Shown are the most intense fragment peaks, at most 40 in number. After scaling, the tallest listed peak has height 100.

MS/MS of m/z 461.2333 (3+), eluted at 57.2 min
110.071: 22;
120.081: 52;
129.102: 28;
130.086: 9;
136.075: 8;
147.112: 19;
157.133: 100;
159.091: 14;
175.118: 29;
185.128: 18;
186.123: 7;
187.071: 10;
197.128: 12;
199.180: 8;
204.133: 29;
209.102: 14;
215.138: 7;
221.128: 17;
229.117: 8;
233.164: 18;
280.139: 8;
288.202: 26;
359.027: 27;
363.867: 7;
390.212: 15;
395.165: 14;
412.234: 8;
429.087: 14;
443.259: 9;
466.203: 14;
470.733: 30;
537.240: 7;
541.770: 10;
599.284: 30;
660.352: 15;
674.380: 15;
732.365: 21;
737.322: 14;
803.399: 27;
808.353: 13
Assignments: none
First choice: not identified
Precursor neutral mass: 1380.678 Da

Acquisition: The digestion used trypsin. Instrument = Q Exactive HF.